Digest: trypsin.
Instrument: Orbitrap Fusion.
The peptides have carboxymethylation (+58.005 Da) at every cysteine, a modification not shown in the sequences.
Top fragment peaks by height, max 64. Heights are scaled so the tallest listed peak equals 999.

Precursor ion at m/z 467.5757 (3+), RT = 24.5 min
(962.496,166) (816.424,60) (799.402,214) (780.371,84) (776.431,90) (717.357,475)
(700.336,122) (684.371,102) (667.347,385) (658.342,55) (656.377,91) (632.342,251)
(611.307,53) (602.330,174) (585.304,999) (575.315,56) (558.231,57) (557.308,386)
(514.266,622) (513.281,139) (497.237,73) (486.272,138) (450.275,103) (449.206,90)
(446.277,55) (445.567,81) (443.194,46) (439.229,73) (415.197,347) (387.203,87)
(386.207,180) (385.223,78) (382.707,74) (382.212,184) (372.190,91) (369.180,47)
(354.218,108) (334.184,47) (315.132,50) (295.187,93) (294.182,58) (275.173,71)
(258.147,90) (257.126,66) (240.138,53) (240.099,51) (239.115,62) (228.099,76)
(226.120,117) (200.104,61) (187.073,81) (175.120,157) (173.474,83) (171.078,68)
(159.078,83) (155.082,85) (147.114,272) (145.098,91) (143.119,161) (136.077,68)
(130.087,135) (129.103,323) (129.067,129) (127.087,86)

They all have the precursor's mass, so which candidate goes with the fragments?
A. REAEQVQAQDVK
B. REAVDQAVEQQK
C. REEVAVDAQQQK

Select C (REEVAVDAQQQK). Matched fragment ions of the b and y series: 1 for A, 2 for B and 10 for C.

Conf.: 0.99
Peak labels: 129.10 y1-H2O; 130.09 y1-NH3; 147.11 y1; 159.08 internal-DA-CO; 187.07 internal-DA; 200.10 internal-AQ; 257.13 internal-QQ; 258.15 y2-NH3; 275.17 y2; 315.13 internal-DAQ; 385.22 y3-H2O; 386.21 y3-NH3; 387.20 a3; 415.20 b3; 443.19 internal-DAQQ; 486.27 a4; 497.24 b4-NH3; 513.28 y4-H2O; 514.27 b4; 557.31 a5; 585.30 b5; 602.33 y5; 656.38 a6; 667.35 b6-NH3; 684.37 b6; 700.34 y6-NH3; 717.36 y6; 799.40 b7; 816.42 y7